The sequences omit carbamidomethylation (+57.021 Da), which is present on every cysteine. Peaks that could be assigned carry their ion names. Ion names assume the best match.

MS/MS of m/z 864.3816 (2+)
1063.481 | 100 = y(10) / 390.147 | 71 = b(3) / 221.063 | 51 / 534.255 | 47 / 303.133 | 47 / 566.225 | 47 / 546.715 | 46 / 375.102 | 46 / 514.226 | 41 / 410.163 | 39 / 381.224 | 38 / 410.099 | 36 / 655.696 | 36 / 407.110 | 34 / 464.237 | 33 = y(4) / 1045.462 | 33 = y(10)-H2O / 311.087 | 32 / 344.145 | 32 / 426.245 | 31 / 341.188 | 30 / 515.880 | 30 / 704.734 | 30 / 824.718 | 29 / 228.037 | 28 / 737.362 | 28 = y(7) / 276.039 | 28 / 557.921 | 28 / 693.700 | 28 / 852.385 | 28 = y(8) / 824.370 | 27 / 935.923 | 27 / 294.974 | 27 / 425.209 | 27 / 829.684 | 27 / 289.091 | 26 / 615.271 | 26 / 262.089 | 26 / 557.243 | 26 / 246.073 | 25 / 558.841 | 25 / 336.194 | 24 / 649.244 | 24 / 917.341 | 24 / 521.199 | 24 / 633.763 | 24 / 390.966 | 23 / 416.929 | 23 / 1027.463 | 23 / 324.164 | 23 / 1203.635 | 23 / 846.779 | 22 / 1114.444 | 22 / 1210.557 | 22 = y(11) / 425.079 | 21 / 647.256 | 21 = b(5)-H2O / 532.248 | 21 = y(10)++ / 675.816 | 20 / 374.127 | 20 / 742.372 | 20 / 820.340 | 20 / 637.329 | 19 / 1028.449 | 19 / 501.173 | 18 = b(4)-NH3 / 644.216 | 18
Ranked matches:
#1 QTCQFPNDTTAETSK [0.90]
PTMs: only the fixed ones; Monoisotopic mass: 1726.7468 Da; Error: +1.1 ppm; Intensity explained: 19%; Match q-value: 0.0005; Protein: Putative uncharacterized protein YOL114C (YOL114C, Q12322); Position in protein: 154-168; Species: Saccharomyces cerevisiae; Measured neutral mass: 1726.749 Da

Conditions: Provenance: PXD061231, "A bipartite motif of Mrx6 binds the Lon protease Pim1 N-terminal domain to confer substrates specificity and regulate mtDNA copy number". Taxonomy: Saccharomyces cerevisiae. Isolated mitochondria solubilised in urea/thiourea, reduced, alkylated, trypsin digested (or on-bead digestion after immunoprecipitation), C18 stage-tip desalting; nano-LC C18 90 min gradient on Impact II Q-TOF, data-dependent top-18 MS/MS. Sample details: material: mitochondria. Proteins were digested with trypsin. Spectrometer: impact II. Peaks come from MaxQuant's processed lists, in which most multiply charged fragments are given as 1+.